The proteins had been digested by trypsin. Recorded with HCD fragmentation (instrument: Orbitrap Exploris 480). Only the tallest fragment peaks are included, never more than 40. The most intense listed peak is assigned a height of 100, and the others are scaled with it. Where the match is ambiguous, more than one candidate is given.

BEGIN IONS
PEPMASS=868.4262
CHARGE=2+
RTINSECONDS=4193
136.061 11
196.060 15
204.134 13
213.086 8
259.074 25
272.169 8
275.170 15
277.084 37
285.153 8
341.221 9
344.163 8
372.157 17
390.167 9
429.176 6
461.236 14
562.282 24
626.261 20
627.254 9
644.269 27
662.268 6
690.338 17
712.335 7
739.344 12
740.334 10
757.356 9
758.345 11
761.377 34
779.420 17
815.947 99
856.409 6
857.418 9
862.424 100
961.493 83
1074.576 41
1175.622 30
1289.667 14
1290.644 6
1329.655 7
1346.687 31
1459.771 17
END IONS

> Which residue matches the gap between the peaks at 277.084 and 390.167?
Delta = 113.083; match: leucine or isoleucine (L/I) (residue mass 113.084).

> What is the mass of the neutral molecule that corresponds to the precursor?
Using (m/z − 1.00728) × 2, the mass is 1734.838 Da.

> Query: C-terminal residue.
Lysine, i.e. K.

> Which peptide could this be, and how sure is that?
EM[Oxidation]LGNTLVTAQTGEAGK
Match probability: 99%
Other contenders: none

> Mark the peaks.
204.134  y2
213.086  b2-CH4SO
259.074  b2-H2O
275.170  y3
277.084  b2
285.153  int(LGN)
372.157  b3-H2O
390.167  b3
429.176  b4-H2O
461.236  y5
562.282  y6
644.269  b6-H2O
690.338  y7
757.356  b7-H2O
761.377  y8
862.424  y9
961.493  y10
1074.576  y11
1175.622  y12
1289.667  y13
1329.655  y14-NH3
1346.687  y14
1459.771  y15

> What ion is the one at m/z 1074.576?
The peak at m/z 1074.576 belongs to y11, i.e. the last 11 residues (LVTAQTGEAGK), charge 1+.

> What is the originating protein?
Succinate--CoA ligase [ADP-forming] subunit beta (sucC, Q1MAW1, Rhizobium johnstonii), residues 85 to 101 (not unique: other genes encoding it, 1).